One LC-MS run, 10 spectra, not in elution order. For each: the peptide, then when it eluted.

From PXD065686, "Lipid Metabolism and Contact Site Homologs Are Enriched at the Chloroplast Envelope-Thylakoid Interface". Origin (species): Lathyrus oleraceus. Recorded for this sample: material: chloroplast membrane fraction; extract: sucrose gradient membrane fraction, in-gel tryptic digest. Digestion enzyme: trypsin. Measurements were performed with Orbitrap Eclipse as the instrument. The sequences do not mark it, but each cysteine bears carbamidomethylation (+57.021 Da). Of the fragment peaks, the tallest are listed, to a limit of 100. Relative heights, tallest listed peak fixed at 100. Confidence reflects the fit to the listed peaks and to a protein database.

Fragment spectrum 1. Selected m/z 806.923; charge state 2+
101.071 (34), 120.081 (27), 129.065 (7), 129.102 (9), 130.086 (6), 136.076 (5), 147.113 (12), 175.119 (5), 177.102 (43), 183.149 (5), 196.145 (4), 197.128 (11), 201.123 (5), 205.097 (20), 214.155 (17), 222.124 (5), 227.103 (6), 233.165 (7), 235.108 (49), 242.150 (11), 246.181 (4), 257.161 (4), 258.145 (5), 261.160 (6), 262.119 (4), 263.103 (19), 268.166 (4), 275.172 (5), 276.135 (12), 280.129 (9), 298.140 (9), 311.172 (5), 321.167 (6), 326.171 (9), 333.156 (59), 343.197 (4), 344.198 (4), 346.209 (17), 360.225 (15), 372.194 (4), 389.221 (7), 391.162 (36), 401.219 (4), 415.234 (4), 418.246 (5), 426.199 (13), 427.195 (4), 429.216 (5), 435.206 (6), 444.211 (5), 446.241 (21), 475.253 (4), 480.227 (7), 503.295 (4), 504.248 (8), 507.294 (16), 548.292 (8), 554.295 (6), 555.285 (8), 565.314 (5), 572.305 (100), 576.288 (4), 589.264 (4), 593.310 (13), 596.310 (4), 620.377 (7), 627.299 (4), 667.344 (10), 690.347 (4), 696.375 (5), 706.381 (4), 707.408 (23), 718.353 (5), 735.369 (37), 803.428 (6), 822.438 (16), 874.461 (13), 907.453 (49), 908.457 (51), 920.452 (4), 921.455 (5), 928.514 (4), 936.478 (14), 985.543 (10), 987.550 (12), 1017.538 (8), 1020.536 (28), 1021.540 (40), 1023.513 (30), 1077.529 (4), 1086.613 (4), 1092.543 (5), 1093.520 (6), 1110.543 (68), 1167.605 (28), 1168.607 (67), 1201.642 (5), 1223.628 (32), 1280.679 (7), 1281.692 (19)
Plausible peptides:
1. GFQIFITAYPEAQK, 99%
Annotated peaks: 572.305 [y5], 333.156 [b3], 908.457 [y8 13C], 907.453 [y8], 177.102 [a2], 735.369 [y6], 101.071 [imm(Q)], 1020.536 [y9], 1167.605 [y10], 120.081 [imm(F)], 446.241 [b4], 205.097 [b2], 346.209 [y3], 426.199 [int(PEAQ)], 593.310 [b5], 147.113 [y1], 298.140 [int(PEA)], 129.102 [y1-18], 280.129 [int(PEA-18)], 389.221 [int(FQI)], 1280.679 [y11], 130.086 [y1-17], 554.295 [y5-18], 275.172 [y2], 418.246 [a4], 565.314 [a5], 136.076 [imm(Y)], 258.145 [y2-17], 429.216 [b4-17], 576.288 [b5-17], 475.253 [y4], 257.161 [y2-18]
Probable co-eluting peptide: DFQLSSNDSLFNVK, charge 2, m/z 807.39; its peaks: 246.181 [y2], 263.103 [b2], 360.225 [y3], 391.162 [b3], 504.248 [b4], 507.294 [y4], 620.377 [y5], 707.408 [y6], 822.438 [y7], 936.478 [y8], 1023.513 [y9], 1110.543 [y10], 1223.628 [y11]
Retention time: 87.0 min

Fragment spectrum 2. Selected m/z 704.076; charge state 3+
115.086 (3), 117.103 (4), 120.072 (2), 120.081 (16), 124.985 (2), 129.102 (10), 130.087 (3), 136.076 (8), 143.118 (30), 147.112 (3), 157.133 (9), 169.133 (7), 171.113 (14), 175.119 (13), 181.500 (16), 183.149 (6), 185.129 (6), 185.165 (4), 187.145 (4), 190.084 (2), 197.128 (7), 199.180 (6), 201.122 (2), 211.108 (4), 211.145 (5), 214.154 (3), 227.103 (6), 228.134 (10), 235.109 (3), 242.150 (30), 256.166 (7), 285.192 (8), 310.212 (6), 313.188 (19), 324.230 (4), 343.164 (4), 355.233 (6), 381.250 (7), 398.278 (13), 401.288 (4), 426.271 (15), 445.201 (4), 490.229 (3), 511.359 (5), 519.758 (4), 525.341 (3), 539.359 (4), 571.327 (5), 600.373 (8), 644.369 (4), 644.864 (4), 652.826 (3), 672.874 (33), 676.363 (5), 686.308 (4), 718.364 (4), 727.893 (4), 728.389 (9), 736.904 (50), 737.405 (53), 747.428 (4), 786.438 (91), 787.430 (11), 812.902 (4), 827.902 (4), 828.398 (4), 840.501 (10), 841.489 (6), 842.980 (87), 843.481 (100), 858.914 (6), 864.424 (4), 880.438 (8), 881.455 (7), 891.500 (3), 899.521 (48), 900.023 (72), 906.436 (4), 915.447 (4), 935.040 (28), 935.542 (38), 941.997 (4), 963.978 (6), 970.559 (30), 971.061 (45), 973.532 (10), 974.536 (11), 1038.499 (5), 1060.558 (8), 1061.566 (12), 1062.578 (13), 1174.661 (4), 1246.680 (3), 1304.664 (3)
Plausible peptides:
1. GLAALLVQGFSGRPVNEIIR, 98%
Annotated peaks: 843.481 [y15^2 13C], 786.438 [y14^2], 842.980 [y15^2], 900.023 [y16^2 13C], 737.405 [y13^2 13C], 736.904 [y13^2], 899.521 [y16^2], 935.542 [y17^2 13C], 672.874 [y12^2], 242.150 [b3], 143.118 [a2], 935.040 [y17^2], 313.188 [b4], 120.081 [imm(F)], 426.271 [b5], 171.113 [b2], 175.119 [y1], 398.278 [a5], 840.501 [y7], 228.134 [int(VQ)], 157.133 [int(LA-28)], 728.389 [y13-17^2], 285.192 [a4], 169.133 [int(PV-28)], 197.128 [int(PV)], 256.166 [int(LAA)], 185.129 [int(LA)], 511.359 [a6], 539.359 [b6], 727.893 [y13-18^2], 343.164 [int(VNE)], 644.369 [y5], 401.288 [y3], 214.154 [a3], 235.109 [int(FS)]
Retention time: 100.7 min

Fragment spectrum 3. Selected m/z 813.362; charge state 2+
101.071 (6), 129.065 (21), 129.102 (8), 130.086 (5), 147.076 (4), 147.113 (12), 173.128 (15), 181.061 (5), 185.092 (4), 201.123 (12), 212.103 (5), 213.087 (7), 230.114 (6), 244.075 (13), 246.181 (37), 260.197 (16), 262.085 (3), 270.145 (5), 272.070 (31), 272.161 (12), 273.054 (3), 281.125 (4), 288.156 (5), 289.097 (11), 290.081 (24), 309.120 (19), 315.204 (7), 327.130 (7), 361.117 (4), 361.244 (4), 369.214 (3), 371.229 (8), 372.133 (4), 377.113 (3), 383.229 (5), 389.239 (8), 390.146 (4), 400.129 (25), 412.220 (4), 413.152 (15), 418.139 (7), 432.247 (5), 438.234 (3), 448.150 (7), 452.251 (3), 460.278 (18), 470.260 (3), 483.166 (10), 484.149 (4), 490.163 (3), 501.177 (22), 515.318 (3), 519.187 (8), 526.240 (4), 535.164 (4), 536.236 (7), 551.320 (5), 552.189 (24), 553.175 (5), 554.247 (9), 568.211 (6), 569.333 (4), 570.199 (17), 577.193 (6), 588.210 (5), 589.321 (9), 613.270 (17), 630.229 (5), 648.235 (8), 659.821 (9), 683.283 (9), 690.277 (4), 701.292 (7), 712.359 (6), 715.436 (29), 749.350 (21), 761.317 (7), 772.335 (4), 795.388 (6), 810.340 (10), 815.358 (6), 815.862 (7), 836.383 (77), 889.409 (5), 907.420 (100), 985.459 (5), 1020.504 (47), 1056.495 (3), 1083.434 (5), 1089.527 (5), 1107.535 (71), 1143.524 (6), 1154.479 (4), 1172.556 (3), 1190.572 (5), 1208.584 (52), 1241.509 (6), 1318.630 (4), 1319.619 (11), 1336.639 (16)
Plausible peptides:
1. ECQTSLASCEAELK, 99%
Annotated peaks: 907.420 [y8], 836.383 [y7], 1107.535 [y10], 1208.584 [y11], 1020.504 [y9], 272.070 [b2-18], 400.129 [b3-18], 290.081 [b2], 501.177 [b4-18], 749.350 [y6], 460.278 [y4], 1336.639 [y12], 260.197 [y2], 173.128 [int(SL-28)], 147.113 [y1], 272.161 [int(SLA)], 201.123 [int(SL)], 1319.619 [y12-17], 289.097 [int(CQ)], 589.321 [y5], 659.821 [y12-18^2], 389.239 [y3], 519.187 [b4], 371.229 [y3-18], 129.102 [y1-18], 448.150 [int(ASCE)], 701.292 [b6-18], 418.139 [b3], 101.071 [imm(Q)], 230.114 [int(QT)], 212.103 [int(QT-18)], 588.210 [b5-18], 130.086 [y1-17], 889.409 [y8-18], 1089.527 [y10-18], 1190.572 [y11-18], 772.335 [b7-18], 390.146 [a3], 1318.630 [y12-18], 361.117 [int(CEA)], 490.163 [int(CEAE)], 262.085 [a2], 377.113 [int(SCE)]
Retention time: 43.5 min

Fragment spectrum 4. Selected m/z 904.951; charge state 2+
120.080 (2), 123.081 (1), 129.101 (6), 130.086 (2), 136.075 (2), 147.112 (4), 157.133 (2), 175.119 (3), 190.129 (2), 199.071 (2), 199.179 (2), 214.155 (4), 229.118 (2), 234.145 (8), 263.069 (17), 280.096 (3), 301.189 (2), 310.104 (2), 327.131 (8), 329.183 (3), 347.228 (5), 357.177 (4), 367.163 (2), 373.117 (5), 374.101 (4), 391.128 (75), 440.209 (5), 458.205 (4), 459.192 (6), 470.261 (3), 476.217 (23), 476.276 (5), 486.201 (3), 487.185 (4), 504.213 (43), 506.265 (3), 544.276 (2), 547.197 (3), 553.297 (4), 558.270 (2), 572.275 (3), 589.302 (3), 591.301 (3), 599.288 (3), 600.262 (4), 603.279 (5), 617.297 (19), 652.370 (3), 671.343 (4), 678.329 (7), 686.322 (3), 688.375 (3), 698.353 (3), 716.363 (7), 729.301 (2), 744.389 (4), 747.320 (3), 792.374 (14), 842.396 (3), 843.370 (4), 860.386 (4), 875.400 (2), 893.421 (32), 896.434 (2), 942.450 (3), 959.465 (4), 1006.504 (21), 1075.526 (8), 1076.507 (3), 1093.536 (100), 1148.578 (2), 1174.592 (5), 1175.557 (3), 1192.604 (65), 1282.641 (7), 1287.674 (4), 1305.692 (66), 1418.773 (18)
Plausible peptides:
1. M(+15.99)DQILVSLTNSDELSK, 99%
Annotated peaks: 1093.536 [y10], 391.128 [b3], 1305.692 [y12], 1192.604 [y11], 504.213 [b4], 893.421 [y8], 476.217 [a4], 1006.504 [y9], 617.297 [b5], 1418.773 [y13], 263.069 [b2], 792.374 [y7], 1075.526 [y10-18], 234.145 [y2], 327.131 [b3-64], 678.329 [y6], 716.363 [b6], 129.101 [y1-18], 476.276 [y4], 347.228 [y3], 373.117 [b3-18], 1174.592 [y11-18], 374.101 [b3-17], 357.177 [int(DQI)], 487.185 [b4-17], 1287.674 [y12-18], 147.112 [y1], 553.297 [b5-64], 470.261 [int(DQIL)], 698.353 [b6-18], 591.301 [y5], 599.288 [b5-18], 652.370 [b6-64], 1076.507 [y10-17], 486.201 [b4-18], 329.183 [int(LTN)], 589.302 [a5], 199.071 [b2-64], 896.434 [parent-17^2], 130.086 [y1-17]
Retention time: 78.5 min

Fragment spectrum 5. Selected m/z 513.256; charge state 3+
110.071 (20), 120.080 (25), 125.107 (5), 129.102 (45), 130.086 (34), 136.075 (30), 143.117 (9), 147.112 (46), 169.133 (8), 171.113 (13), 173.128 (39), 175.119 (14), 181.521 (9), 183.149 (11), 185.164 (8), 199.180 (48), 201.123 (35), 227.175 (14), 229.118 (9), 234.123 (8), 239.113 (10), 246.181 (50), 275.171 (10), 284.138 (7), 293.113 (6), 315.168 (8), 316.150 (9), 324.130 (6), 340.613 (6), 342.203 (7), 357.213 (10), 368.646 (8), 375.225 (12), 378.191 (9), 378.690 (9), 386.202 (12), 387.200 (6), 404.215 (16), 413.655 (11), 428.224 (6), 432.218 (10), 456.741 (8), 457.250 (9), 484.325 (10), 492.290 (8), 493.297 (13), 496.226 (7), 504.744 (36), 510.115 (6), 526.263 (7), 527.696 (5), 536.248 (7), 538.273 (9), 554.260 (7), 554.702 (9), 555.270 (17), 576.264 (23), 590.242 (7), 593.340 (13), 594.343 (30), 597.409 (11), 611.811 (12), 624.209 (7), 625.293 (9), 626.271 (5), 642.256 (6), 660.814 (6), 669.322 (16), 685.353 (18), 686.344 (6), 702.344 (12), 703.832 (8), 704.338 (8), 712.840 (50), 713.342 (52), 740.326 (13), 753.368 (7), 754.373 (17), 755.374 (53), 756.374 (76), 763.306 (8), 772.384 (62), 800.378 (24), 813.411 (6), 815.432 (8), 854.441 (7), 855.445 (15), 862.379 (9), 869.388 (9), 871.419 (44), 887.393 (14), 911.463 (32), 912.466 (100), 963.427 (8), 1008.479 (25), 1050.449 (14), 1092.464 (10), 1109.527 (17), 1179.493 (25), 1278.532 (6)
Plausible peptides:
1. LSDLTHADFYEVK, 99%
Annotated peaks: 713.342 [y12^2 13C], 246.181 [y2], 712.840 [y12^2], 147.112 [y1], 129.102 [y1-18], 871.419 [y7], 173.128 [a2], 504.744 [y8^2], 201.123 [b2], 130.086 [y1-17], 136.075 [imm(Y)], 120.080 [imm(F)], 1008.479 [y8], 800.378 [y6], 110.071 [imm(H)], 685.353 [y5], 555.270 [y9^2], 1109.527 [y9], 669.322 [y11^2], 375.225 [y3], 611.811 [y10^2], 357.213 [y3-18], 316.150 [b3], 704.338 [y12-17^2], 703.832 [y12-18^2], 496.226 [y8-17^2], 324.130 [int(HAD)], 660.814 [y11-17^2]
Retention time: 61.4 min

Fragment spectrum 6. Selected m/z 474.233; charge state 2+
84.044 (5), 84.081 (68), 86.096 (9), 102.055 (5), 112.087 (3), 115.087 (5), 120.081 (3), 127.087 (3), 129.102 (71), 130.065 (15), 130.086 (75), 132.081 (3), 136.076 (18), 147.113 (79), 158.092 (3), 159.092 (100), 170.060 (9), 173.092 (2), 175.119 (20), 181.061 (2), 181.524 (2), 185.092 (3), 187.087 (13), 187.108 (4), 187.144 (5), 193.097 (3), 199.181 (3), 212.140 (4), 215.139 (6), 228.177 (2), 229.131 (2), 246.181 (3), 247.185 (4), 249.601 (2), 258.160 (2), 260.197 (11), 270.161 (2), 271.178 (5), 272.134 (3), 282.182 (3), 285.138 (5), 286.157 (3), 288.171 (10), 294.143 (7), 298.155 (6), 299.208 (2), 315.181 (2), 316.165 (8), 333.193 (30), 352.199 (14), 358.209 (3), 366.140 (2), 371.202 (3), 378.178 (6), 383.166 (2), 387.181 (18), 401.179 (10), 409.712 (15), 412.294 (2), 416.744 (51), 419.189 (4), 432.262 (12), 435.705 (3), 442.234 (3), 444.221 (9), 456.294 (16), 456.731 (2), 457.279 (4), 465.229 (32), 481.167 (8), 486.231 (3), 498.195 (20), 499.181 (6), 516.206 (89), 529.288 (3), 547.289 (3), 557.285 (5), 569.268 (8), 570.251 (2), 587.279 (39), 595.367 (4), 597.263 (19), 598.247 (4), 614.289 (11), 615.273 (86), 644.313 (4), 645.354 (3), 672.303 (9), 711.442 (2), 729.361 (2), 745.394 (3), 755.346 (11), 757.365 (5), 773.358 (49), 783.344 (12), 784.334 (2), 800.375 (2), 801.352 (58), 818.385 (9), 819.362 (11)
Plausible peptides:
1. EDRDVWK, 99%
Annotated peaks: 159.092 [imm(W)], 516.206 [b4], 615.273 [b5], 147.113 [y1], 130.086 [y1-17], 129.102 [y1-18], 84.081 [imm(K-17)], 801.352 [b6], 773.358 [a6], 587.279 [a5], 465.229 [parent-18^2], 333.193 [y2], 498.195 [b4-18], 597.263 [b5-18], 409.712 [y6^2], 352.199 [y5^2], 783.344 [b6-18], 432.262 [y3], 401.179 [b3], 316.165 [y2-17], 499.181 [b4-17], 557.285 [int(RDVW)], 84.044 [imm(E-18)], 102.055 [a1], 598.247 [b5-17], 112.087 [imm(R-17)], 486.231 [int(DRDV)], 371.202 [int(RDV)], 547.289 [y4], 272.134 [int(DR)], 286.157 [int(VW)], 383.166 [b3-18], 315.181 [y2-18], 249.601 [b4-18^2], 784.334 [b6-17], 258.160 [int(VW-28)]
Retention time: 15.3 min

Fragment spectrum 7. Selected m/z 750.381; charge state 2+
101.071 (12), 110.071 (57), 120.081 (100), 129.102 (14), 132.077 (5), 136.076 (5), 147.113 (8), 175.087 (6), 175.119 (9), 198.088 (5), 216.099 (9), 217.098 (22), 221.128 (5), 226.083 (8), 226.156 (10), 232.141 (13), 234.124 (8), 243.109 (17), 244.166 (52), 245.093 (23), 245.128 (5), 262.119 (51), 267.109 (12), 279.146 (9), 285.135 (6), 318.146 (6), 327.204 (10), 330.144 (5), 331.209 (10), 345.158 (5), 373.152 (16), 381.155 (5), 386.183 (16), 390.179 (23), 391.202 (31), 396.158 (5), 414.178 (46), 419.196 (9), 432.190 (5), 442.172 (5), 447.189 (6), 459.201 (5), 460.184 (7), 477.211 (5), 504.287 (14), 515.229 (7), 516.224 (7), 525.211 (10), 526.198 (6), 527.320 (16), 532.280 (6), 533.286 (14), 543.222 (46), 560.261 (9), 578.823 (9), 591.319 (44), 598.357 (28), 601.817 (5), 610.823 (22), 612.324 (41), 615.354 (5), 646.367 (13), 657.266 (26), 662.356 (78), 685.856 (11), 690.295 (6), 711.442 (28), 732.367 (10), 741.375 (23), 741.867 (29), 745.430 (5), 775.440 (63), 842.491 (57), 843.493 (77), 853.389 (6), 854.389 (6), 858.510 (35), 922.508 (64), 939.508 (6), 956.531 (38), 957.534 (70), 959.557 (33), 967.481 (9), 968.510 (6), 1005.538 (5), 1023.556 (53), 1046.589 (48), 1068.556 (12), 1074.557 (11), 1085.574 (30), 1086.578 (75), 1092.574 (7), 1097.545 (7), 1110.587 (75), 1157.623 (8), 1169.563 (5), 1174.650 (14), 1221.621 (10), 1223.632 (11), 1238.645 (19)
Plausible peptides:
1. FNQSTFLASLM(+15.99)PK, 99%
Annotated peaks: 120.081 [imm(F)], 662.356 [y6], 1110.587 [y10], 922.508 [y8], 775.440 [y7], 1023.556 [y9], 244.166 [y2], 262.119 [b2], 1046.589 [y10-64], 591.319 [y5], 858.510 [y8-64], 959.557 [y9-64], 391.202 [y3], 741.867 [parent-17^2], 598.357 [y6-64], 711.442 [y7-64], 741.375 [parent-18^2], 390.179 [b3], 245.093 [b2-17], 610.823 [y11-18^2], 1238.645 [y11], 243.109 [int(NQ)], 527.320 [y5-64], 373.152 [b3-17], 1174.650 [y11-64], 504.287 [y4], 129.102 [y1-18], 101.071 [imm(Q)], 1221.621 [y11-17], 226.156 [y2-18], 327.204 [y3-64], 419.196 [int(ASLM(+15.99))], 216.099 [int(QS)], 147.113 [y1], 234.124 [a2], 460.184 [b4-17], 1092.574 [y10-18], 477.211 [b4], 459.201 [b4-18], 198.088 [int(QS-18)], 1005.538 [y9-18], 330.144 [int(NQS)]
Retention time: 81.7 min

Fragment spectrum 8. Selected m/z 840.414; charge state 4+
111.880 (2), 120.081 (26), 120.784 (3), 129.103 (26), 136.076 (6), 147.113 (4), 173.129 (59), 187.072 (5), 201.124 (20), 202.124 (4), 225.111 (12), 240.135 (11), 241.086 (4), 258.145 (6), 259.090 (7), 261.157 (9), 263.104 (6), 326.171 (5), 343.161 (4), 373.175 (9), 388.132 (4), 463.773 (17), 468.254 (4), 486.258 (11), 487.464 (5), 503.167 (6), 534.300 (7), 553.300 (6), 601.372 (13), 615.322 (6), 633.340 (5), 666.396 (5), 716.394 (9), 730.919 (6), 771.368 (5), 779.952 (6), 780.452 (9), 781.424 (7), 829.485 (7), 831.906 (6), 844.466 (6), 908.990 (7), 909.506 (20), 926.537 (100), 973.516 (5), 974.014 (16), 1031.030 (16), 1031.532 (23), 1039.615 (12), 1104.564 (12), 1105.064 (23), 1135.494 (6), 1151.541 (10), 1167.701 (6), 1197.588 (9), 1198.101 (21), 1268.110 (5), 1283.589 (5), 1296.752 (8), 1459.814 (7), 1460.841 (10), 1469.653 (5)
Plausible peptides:
1. TVGDIFSSGTGEFDEEEVYEKIPLDLNINK, 99%
Annotated peaks: 926.537 [y8], 173.129 [a2], 120.081 [imm(F)], 129.103 [y1-18], 1105.064 [y18^2 13C], 1031.532 [y17^2 13C], 201.124 [b2], 909.506 [y8-17], 463.773 [y8^2], 1031.030 [y17^2], 601.372 [y5], 1039.615 [y9], 1104.564 [y18^2], 240.135 [b3-18], 486.258 [b5], 1151.541 [b12], 716.394 [y6], 373.175 [b4], 780.452 [y13^2 13C], 261.157 [y2], 1197.588 [y20^2], 1296.752 [y11], 829.485 [y7], 908.990 [y15^2], 1459.814 [y12], 258.145 [b3], 263.104 [int(FD)], 503.167 [int(DEEE)], 615.322 [b6-18], 844.466 [y14^2], 136.076 [imm(Y)], 779.952 [y13^2], 553.300 [int(PLDLN)], 1167.701 [y10], 633.340 [b6], 1268.110 [y22-17^2], 973.516 [y16^2], 326.171 [int(PLD)], 187.072 [int(GE)], 343.161 [int(DLN)], 468.254 [b5-18], 147.113 [y1]
Retention time: 108.6 min

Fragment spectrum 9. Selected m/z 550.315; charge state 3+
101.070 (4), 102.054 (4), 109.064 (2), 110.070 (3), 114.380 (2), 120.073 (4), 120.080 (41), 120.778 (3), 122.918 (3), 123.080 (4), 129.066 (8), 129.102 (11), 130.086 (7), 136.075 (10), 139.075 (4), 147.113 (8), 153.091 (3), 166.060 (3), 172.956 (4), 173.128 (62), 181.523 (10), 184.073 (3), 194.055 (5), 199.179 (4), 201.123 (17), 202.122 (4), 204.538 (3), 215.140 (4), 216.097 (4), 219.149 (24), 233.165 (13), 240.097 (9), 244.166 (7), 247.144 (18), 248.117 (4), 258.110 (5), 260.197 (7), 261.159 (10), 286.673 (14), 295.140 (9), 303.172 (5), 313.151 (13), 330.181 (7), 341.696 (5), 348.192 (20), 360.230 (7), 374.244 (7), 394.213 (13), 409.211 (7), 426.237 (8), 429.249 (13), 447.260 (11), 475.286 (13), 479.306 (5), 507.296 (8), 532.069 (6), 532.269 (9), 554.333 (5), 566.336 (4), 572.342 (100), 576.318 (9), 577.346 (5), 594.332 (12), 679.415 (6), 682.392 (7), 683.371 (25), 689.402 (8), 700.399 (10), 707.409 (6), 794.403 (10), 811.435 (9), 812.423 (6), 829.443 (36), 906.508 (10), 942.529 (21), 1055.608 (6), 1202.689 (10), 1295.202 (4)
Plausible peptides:
1. SLFVFLIEQPSQLK, 99%
Annotated peaks: 572.342 [y5], 173.128 [a2], 120.080 [imm(F)], 829.443 [y7], 683.371 [y6-17], 219.149 [int(FV-28)], 942.529 [y8], 348.192 [b3], 247.144 [int(FV)], 201.123 [b2], 286.673 [y5^2], 313.151 [int(QPS)], 475.286 [y4], 429.249 [b4-18], 233.165 [int(LF-28)], 394.213 [int(FVF)], 594.332 [b5], 447.260 [b4], 129.102 [y1-18], 1202.689 [y10], 700.399 [y6], 261.159 [int(LF)], 240.097 [int(EQ-18)], 576.318 [b5-18], 295.140 [int(QPS-18)], 811.435 [y7-18], 689.402 [b6-18], 507.296 [int(LFVF)], 147.113 [y1], 426.237 [int(PSQL)], 682.392 [y6-18], 260.197 [y2], 330.181 [b3-18], 130.086 [y1-17], 360.230 [int(LFV)], 374.244 [int(FLI)], 1055.608 [y9], 812.423 [y7-17], 679.415 [a6], 707.409 [b6], 341.696 [y6-18^2], 258.110 [int(EQ)], 554.333 [y5-18], 566.336 [a5], 102.054 [imm(E)], 101.070 [imm(Q)], 216.097 [int(SQ)]
Retention time: 107.6 min

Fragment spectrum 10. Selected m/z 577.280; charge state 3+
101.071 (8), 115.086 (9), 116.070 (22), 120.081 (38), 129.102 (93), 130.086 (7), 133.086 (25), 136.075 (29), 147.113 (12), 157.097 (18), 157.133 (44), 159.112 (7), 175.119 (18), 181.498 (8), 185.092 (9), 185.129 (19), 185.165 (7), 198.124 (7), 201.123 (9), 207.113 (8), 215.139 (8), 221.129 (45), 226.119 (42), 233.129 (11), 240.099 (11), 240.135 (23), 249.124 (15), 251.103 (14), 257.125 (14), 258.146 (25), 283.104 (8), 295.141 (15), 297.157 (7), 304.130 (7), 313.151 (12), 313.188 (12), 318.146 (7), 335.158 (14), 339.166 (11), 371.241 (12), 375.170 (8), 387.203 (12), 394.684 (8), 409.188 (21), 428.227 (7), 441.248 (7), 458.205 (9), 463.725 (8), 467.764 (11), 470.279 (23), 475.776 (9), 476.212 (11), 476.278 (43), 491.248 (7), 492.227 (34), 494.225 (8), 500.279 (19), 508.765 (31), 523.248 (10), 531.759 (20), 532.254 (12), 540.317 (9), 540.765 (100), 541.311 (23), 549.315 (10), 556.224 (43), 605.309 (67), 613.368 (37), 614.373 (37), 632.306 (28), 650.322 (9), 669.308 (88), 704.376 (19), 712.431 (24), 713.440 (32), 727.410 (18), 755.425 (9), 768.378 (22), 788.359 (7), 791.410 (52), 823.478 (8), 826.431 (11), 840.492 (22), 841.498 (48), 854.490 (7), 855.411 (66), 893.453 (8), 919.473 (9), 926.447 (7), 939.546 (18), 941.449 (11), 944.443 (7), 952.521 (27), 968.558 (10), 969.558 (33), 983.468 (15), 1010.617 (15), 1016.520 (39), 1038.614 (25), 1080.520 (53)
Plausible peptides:
1. GVTFSSAPQSVLM(+15.99)SM(+15.99)R, 99%
Annotated peaks: 540.765 [y9^2], 129.102 [a2], 669.308 [y5], 605.309 [y5-64], 855.411 [y7], 1080.520 [y9], 791.410 [y7-64], 556.224 [y4], 1016.520 [y9-64], 120.081 [imm(F)], 492.227 [y4-64], 508.765 [y9-64^2], 632.306 [b7-18], 258.146 [b3], 240.135 [b3-18], 768.378 [y6], 409.188 [y3], 531.759 [y9-18^2], 704.376 [y6-64], 175.119 [y1], 157.097 [b2], 983.468 [y8], 295.141 [int(PQS-18)], 335.158 [y5^2], 387.203 [b4-18], 313.151 [int(PQS)], 532.254 [y9-17^2], 919.473 [y8-64], 650.322 [b7], 101.071 [imm(Q)], 944.443 [b10-18], 297.157 [int(APQ)]
Retention time: 64.7 min